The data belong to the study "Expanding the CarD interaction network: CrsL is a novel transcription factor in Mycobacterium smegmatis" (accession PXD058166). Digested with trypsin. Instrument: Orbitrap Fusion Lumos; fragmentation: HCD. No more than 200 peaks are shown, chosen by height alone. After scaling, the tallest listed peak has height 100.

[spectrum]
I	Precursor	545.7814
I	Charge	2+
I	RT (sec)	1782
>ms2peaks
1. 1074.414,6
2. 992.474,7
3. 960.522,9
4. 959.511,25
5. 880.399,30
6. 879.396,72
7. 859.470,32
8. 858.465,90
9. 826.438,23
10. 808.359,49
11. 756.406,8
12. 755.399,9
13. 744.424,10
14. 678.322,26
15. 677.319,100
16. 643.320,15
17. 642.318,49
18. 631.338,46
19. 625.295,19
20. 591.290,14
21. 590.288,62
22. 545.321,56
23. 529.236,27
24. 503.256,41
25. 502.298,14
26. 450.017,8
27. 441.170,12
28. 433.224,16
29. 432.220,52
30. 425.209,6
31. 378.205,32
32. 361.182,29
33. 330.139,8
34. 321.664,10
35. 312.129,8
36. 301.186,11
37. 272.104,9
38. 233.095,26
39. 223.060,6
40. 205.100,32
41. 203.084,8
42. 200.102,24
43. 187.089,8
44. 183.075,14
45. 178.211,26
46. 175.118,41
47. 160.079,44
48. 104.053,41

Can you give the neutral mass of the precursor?
Neutral mass: 1089.548 Da; formula: (m/z − 1.00728) × 2.

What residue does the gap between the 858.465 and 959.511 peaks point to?
The observed gap, 101.046, agrees with the residue mass of threonine (T), 101.048.

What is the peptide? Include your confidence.
MTGGIEEVVR (prob. 99%)

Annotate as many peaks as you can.
175.118: y1 | 502.298: y4 | 631.338: y5 | 744.424: y6 | 858.465: y8 | 959.511: y9 | 233.095: b2 | 272.104: b3-H2O | 205.100: a2 | 104.053: immonium M | 859.470: y8 13C | 960.522: y9 13C
Further peaks fit a co-eluting peptide: AQGSGQIIAMSSAAGER, charge 3, m/z 545.27; its peaks: 200.102: b2 | 361.182: y3 | 432.220: y4 | 503.256: y5 | 529.236: b6 | 590.288: y6 | 642.318: b7 | 677.319: y7 | 755.399: b8 | 808.359: y8 | 826.438: b9 | 879.396: y9 | 992.474: y10